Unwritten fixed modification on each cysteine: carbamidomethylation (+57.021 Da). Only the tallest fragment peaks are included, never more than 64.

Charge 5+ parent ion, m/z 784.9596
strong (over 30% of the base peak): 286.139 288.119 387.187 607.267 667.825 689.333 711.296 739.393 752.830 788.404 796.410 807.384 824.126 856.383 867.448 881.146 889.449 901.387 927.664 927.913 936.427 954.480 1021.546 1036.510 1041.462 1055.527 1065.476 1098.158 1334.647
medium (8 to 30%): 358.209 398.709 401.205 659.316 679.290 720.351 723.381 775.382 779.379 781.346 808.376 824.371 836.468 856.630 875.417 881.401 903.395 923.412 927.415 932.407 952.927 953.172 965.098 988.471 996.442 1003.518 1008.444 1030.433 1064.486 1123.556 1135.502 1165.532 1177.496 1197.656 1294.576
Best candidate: ITGEVEGLTEGEHGFHVHQFGDGTNGCTSAGPHFNPK
ID confidence: 0.90
Modifications: only the fixed ones
Formula: C169H246N50O57S
Theoretical neutral mass: 3919.7609 Da
Mass error: +0.2 ppm
Share of listed intensity explained: 29%
Bonds covered: 11 of 36
Neutral mass: 3919.762 Da
What each peak is: 286.139 [internal-GEV] | 288.119 [internal-TGE] | 358.209 [y3] | 387.187 [internal-TGEV] | 398.709 [y7++] | 401.205 [b4] | 739.393 [y6] | 779.379 [y7-NH3] | 796.410 [y7] | 867.448 [y8] | 932.407 [y18++] | 954.480 [y9] | 996.442 [y19++] | 1041.462 [y29+++] | 1055.527 [y10] | 1098.158 [y31+++]
Looks chimeric with: GTGLHSAVLGQPNSFTVNASNAGR (3+, m/z 785.73): 689.333 [y7] | 723.381 [b8] | 788.404 [y8] | 836.468 [b9] | 889.449 [y9] | 1021.546 [b11] | 1123.556 [y11] | 1334.647 [y13]

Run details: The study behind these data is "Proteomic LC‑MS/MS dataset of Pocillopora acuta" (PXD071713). In terms of species, the sample is from Pocillopora acuta. Sample conditions: material: whole larvae (pool of 10); time: stage 4 settler. The proteins underwent trypsin digestion. Spectra from Q Exactive HF, fragmentation method HCD.